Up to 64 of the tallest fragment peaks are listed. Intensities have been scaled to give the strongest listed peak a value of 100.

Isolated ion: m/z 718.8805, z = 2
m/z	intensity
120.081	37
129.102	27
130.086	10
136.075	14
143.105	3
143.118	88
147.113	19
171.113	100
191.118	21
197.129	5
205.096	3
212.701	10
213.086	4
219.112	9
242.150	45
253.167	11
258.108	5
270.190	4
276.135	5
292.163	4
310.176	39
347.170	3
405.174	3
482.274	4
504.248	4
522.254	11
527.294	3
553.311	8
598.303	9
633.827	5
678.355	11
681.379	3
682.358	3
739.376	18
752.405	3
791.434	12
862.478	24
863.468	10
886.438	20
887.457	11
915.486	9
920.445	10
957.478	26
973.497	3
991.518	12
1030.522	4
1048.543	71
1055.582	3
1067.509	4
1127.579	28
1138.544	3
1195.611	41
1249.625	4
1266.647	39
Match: AVAFGEALRPDYK (almost certain)
Share of listed intensity explained: 81%
Backbone bonds with an ion: 10 of 12
Neutral mass: 1435.746 Da
Order not fixed by the main ion series: A1-V2, P10-D11
Fragment matches:
- 171.113: b2
- 143.118: a2
- 1048.543: y9
- 242.150: b3
- 1195.611: y10
- 1266.647: y11
- 310.176: y2
- 120.081: imm(F)
- 1127.579: b11
- 129.102: y1-H2O
- 862.478: y7
- 191.118: internal AF-CO
- 147.113: y1
- 136.075: imm(Y)
- 791.434: y6
- 991.518: y8
- 678.355: y5
- 522.254: y4
- 130.086: y1-NH3
- 598.303: y10²⁺
- 219.112: internal AF
- 633.827: y11²⁺
- 258.108: internal GEA
- 276.135: internal AFG
- 504.248: y4-H2O
- 270.190: internal LR
- 1030.522: y9-H2O
- 213.086: internal PD
- 292.163: y2-H2O
- 482.274: internal LRPD
- 1249.625: y11-NH3
- 205.096: internal FG
- 405.174: internal AFGE

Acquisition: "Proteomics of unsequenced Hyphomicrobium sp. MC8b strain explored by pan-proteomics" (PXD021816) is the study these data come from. organism=Hyphomicrobium sp. MC8b. Experimental condition: strain: MC8b; material: cells; medium: mineral minimal medium; time: exponential phase; genome: PRJEB40967. The proteins had been digested by trypsin. Spectrometer: Q Exactive HF.